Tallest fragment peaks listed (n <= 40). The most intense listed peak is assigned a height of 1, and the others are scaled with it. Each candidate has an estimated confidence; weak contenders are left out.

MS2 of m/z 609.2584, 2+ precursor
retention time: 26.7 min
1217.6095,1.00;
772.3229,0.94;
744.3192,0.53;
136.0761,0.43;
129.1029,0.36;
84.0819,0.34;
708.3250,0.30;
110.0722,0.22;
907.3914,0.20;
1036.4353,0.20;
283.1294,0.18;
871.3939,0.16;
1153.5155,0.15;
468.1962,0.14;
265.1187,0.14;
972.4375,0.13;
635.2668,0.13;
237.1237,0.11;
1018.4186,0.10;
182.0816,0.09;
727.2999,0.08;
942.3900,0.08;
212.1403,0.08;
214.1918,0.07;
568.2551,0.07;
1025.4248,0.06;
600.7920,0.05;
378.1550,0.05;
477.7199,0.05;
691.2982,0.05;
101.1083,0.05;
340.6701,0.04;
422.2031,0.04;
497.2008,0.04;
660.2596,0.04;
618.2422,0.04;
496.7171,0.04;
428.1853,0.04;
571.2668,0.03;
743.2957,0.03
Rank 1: KM[Oxidation]MNGGHYTY
How sure: medium
Close rivals: KMM[Oxidation]NGGHYTY - very low
The site of the modification is ambiguous.
Protein match: Parkinson disease protein 7 (PARK7, Q99497)
Position in protein: 132-141
Observed mass: 1216.502 Da
Fragment assignments (first sequence): y1 182.0816, y2 283.1294, y8 942.3900, b6 635.2668, b7 772.3229, b8++ 468.1962, b9 1036.4353, y2-H2O 265.1187, y3-H2O 428.1853, b2-CH4SO 212.1403, b6-CH4SO 571.2668, b6-NH3 618.2422, b7-CH4SO 708.3250, b7-NH3++ 378.1550, b8-CH4SO 871.3939, b9-CH4SO 972.4375, b9-H2O 1018.4186, a1 101.1083, imm(K-NH3) 84.0819, imm(H) 110.0722, imm(Y) 136.0761

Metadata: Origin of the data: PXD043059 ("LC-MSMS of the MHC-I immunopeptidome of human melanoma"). Species of origin: Homo sapiens. No enzymatic digestion preceded the measurement of these peptides. MS/MS acquired on orbitrap.